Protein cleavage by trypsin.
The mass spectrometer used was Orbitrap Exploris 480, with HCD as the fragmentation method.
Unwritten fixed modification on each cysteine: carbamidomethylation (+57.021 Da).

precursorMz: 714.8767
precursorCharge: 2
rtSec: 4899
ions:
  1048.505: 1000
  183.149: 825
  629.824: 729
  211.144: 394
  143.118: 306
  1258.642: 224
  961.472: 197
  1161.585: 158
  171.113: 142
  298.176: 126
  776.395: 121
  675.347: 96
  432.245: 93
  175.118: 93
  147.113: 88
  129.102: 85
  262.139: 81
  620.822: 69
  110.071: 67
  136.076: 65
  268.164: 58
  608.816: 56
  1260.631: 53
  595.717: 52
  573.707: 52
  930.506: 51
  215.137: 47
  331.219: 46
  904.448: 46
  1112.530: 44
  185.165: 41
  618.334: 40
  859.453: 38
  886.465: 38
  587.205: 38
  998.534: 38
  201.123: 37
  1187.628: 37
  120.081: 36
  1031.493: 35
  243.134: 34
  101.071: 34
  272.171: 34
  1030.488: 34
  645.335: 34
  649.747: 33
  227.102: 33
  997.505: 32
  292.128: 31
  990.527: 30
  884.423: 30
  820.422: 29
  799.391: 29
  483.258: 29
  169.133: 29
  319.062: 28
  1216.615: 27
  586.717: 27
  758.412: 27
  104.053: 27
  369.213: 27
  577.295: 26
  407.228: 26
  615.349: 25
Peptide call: AVPISGQTGWGLDK
Confidence in the match: 99%
Elemental formula: C64H101N17O20; Intensity explained: 77%; Bonds covered: 10 of 13; Measured neutral mass: 1427.739 Da; Residues whose order the peaks leave open: A1-V2, G9-W10, G11-L12
Marked peaks: imm Q (101.071) | y1-H2O (129.102) | a2 (143.118) | y1 (147.113) | b2 (171.113) | internal PI-CO (183.149) | internal IS (201.123) | internal PI (211.144) | y2 (262.139) | b3 (268.164) | internal PIS (298.176) | y4 (432.245) | internal PISGQ (483.258) | y12-H2O(2+) (620.822) | y12(2+) (629.824) | y6 (675.347) | y7 (776.395) | y8 (904.448) | y9 (961.472) | b10 (997.505) | y10-H2O (1030.488) | y10-H2O M+1 (1031.493) | y10 (1048.505) | y11 (1161.585) | y12 (1258.642)